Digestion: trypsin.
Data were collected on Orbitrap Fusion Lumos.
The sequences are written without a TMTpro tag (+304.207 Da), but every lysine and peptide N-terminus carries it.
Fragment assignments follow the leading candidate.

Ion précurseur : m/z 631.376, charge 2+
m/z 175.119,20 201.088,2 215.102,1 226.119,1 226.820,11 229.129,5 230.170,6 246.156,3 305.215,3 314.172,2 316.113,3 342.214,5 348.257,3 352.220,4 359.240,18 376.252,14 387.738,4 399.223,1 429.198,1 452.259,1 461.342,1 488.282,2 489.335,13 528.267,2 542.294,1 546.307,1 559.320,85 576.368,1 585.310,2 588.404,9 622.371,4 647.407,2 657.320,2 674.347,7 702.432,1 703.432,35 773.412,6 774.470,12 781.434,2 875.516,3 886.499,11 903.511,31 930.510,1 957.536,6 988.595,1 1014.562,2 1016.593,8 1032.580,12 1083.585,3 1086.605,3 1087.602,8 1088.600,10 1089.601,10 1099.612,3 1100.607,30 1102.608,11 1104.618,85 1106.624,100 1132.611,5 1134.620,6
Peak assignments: {"175.119": "y1 +R", "246.156": "y2 +A", "359.240": "y3 +L", "488.282": "y4 +E", "559.320": "y5 +A", "674.347": "y6 +D", "773.412": "y7 +V", "886.499": "y8 +L", "376.252": "b1 +A", "489.335": "b2 +L", "588.404": "b3 +V", "703.432": "b4 +D", "774.470": "b5 +A", "903.511": "b6 +E", "1016.593": "b7 +L", "229.129": "y2-NH3", "342.214": "y3-NH3", "542.294": "y5-NH3", "657.320": "y6-NH3", "348.257": "a1", "461.342": "a2", "875.516": "a6", "988.595": "a7", "622.371": "parent-H2O^2", "201.088": "int AE", "215.102": "int VD", "314.172": "int AEL", "316.113": "int DAE", "399.223": "int LVDA", "429.198": "int DAEL", "305.215": "tag ion"}
Candidates, best first:
* ALVDAELAR [very strong, 99%]
Modified residues: only the fixed ones | Formula: C49[13C]7H97N13[15N]2O17 | Theoretical neutral mass: 1260.7362 Da | Bonds covered: 8 of 8 | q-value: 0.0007 | Neutral mass: 1260.737 Da | Residues whose order the peaks leave open: none
Probably co-isolated: TGIAFDDSPVPAQNR/3 at m/z 631.33, with b3 576.368, y5 585.310, b4 647.407, y7 781.434